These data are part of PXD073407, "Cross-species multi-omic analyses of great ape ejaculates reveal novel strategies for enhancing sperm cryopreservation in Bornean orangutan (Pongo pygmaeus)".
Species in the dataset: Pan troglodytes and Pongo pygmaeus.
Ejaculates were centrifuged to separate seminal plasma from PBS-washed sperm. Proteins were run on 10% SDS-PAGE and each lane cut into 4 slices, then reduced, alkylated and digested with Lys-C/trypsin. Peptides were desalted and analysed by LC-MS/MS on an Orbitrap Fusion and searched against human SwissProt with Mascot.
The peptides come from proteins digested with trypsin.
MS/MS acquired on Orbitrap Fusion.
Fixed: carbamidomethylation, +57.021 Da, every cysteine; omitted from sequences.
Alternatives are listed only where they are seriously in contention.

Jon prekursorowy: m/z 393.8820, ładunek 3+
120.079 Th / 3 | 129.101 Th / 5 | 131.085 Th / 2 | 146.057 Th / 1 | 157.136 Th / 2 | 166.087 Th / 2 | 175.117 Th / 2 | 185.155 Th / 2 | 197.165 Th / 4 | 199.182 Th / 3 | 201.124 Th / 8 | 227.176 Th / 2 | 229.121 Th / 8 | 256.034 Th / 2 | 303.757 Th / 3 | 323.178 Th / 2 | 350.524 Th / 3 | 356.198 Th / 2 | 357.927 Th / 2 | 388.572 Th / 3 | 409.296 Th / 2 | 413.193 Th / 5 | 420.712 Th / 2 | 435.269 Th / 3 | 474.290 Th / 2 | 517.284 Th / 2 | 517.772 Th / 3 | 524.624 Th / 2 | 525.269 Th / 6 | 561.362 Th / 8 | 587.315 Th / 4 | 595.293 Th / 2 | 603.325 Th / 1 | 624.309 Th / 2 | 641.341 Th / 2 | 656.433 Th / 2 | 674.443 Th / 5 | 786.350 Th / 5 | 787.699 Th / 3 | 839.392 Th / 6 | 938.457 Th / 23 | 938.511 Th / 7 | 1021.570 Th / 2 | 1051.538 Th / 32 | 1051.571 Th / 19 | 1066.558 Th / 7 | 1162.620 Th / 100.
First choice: unknown
Precursor neutral mass: 1178.624 Da